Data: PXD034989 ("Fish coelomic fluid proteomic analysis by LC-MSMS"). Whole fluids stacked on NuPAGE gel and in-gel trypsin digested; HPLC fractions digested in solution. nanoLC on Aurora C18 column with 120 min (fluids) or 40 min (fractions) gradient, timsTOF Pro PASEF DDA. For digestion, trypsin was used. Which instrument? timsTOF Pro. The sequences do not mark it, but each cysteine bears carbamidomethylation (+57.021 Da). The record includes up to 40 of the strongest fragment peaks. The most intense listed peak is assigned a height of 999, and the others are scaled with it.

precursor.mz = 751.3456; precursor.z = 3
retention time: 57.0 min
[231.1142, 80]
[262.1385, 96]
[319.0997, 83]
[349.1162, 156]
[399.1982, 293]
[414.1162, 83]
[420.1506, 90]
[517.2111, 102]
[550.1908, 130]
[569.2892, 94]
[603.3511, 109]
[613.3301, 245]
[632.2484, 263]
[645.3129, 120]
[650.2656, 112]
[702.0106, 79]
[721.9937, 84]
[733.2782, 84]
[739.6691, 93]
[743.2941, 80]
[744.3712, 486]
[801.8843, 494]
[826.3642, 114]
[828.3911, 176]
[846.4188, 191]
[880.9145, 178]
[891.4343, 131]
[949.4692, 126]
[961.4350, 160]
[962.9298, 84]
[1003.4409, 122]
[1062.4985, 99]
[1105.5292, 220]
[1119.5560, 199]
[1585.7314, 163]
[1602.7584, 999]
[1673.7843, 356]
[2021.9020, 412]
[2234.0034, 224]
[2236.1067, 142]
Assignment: MVTCSAPTDINNGFMTIHDK
How sure: confident, 99%
Molecular formula: C94H150N26O32S3; Theoretical neutral mass: 2251.0072 Da; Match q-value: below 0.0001; Protein: Beta-2-glycoprotein 1 (APOH, A0A674BW49); Observed mass: 2251.015 Da; Order not shown by the fragments: M1-V2, T3-C4, P7-D9, I10-N11, N12-G13, T16-I17, D19-K20
Annotated peaks:
[231.1142, 80] = b2
[262.1385, 96] = y2
[319.0997, 83] = unknown
[349.1162, 156] = int TCS
[399.1982, 293] = y3
[414.1162, 83] = unknown
[420.1506, 90] = int TCSA
[517.2111, 102] = unknown
[550.1908, 130] = unknown
[569.2892, 94] = unknown
[603.3511, 109] = unknown
[613.3301, 245] = y5
[632.2484, 263] = b6-18
[645.3129, 120] = y11(2+)
[650.2656, 112] = b6
[702.0106, 79] = unknown
[721.9937, 84] = unknown
[733.2782, 84] = unknown
[739.6691, 93] = unknown
[743.2941, 80] = unknown
[744.3712, 486] = y6
[801.8843, 494] = y14(2+)
[826.3642, 114] = unknown
[828.3911, 176] = y15-18(2+)
[846.4188, 191] = unknown
[880.9145, 178] = y16(2+)
[891.4343, 131] = y7
[949.4692, 126] = unknown
[961.4350, 160] = unknown
[962.9298, 84] = unknown
[1003.4409, 122] = unknown
[1062.4985, 99] = y9
[1105.5292, 220] = unknown
[1119.5560, 199] = unknown
[1585.7314, 163] = y14-17
[1602.7584, 999] = y14
[1673.7843, 356] = y15
[2021.9020, 412] = y18
[2234.0034, 224] = unknown
[2236.1067, 142] = unknown